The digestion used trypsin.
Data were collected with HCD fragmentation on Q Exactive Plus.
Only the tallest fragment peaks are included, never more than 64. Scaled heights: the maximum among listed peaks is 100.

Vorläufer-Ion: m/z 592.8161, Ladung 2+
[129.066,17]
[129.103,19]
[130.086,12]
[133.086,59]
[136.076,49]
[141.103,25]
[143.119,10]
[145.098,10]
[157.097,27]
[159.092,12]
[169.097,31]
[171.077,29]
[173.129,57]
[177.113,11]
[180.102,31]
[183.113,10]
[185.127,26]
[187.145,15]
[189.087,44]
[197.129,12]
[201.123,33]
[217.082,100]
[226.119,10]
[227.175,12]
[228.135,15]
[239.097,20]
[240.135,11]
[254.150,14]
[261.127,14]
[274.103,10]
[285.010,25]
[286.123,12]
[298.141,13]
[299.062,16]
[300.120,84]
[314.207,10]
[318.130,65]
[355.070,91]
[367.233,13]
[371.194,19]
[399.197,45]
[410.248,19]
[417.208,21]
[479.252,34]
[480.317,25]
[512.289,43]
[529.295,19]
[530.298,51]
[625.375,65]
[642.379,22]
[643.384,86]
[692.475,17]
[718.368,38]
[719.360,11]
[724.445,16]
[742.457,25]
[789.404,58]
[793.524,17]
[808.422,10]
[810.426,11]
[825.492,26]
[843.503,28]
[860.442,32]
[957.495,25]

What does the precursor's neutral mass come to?
1183.618 Da, where the mass equals 2 times (m/z − 1.00728).

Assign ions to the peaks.
mz,ion
718.368,y7
789.404,y8 +A
860.442,y9 +A
957.495,y10 +P
479.252,y10^2
157.097,b2 +VG
228.135,b3 +A
129.103,a2

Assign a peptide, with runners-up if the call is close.
VGAPAAGMNAAVR [high, 99%]